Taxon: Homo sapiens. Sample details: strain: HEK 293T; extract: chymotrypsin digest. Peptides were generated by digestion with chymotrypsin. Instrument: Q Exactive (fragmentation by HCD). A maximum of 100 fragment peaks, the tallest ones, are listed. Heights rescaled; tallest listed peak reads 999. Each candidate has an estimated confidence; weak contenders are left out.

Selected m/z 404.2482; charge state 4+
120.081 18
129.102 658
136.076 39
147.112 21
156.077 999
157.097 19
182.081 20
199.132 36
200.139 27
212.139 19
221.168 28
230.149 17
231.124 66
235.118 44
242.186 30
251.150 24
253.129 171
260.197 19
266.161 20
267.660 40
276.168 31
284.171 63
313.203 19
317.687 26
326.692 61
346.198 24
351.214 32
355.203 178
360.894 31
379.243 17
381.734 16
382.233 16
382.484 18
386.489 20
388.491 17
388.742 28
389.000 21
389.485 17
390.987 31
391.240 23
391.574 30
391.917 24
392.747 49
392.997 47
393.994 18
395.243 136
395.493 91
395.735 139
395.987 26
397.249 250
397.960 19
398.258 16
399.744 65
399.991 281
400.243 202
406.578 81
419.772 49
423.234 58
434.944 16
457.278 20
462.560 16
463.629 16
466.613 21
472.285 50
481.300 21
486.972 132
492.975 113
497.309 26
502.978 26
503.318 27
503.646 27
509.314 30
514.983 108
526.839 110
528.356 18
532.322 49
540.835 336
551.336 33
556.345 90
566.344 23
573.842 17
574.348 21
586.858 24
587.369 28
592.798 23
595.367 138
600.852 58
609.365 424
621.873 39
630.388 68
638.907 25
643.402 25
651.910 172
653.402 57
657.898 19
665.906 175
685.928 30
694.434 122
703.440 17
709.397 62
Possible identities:
- AKRINVRIEHIKH 0.99
Mods: none
Chemical formula: C71H124N26O17
Mass error: -0.1 ppm
Intensity explained: 45%
Bonds covered: 7 of 12
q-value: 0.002
Organism: Homo sapiens
Neutral mass: 1612.964 Da
Marked peaks: 156.077 (y1); 199.132 (y3^2); 200.139 (b2); 242.186 (int(IK)); 251.150 (int(HI)); 266.161 (y2-H2O); 267.660 (y4^2); 284.171 (y2); 360.894 (b9^3); 379.243 (y3-H2O); 386.489 (y12^4); 399.744 (p-H2O^4); 399.991 (p-NH3^4); 400.243 (p-NH3^4 iso1); 406.578 (b10^3); 419.772 (b7^2); 472.285 (y11^3); 486.972 (b12^3); 514.983 (y12^3); 532.322 (b9-NH3^2); 540.835 (b9^2); 566.344 (b5-NH3); 600.852 (b10-NH3^2); 609.365 (b10^2); 665.906 (b11^2)